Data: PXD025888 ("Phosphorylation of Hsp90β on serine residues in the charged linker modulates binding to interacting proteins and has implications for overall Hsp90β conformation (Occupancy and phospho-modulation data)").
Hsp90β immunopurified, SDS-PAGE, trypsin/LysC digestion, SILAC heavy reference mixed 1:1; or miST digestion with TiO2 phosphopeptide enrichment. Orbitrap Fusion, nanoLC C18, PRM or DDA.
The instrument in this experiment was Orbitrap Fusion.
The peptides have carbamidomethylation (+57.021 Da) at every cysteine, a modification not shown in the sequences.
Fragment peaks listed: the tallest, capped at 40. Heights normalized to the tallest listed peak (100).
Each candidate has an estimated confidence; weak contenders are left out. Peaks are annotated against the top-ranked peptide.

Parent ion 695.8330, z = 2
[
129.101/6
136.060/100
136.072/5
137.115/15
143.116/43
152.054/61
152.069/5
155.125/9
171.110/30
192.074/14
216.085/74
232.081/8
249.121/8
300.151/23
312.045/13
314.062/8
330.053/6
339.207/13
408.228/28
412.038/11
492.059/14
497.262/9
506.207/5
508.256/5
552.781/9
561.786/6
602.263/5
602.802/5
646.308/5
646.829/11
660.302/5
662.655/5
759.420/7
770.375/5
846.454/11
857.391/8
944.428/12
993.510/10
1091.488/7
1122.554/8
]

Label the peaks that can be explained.
155.125: y1, 339.207: y3, 506.207: y4, 770.375: y7, 857.391: y8, 944.428: y9, 1091.488: y10, 660.302: y12 2+, 171.110: b2, 300.151: b3, 137.115: y1-H2O, 408.228: y4-H3PO4, 759.420: y8-H3PO4, 846.454: y9-H3PO4, 993.510: y10-H3PO4, 497.262: y10-H3PO4 2+, 1122.554: y11-H3PO4, 561.786: y11-H3PO4 2+, 602.263: y11-NH3 2+, 143.116: a2, 646.829: precursor-H3PO4 2+

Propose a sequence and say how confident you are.
AVEFSSGAK[Label:13C(6)15N(2)]S[Phospho]PSK[Label:13C(6)15N(2)]
Assignment confidence: 0.95
Alternative assignments: none close

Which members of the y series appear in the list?
y1, y3, y4, y7, y8, y9, y10 and y12.

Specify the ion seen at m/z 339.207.
The annotation at m/z 339.207 is y3, which stands for the last 3 residues (PSK), charge 1+.

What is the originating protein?
Adenomatous polyposis coli protein (APC, P25054), residues 1351 to 1363.

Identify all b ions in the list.
b2 and b3.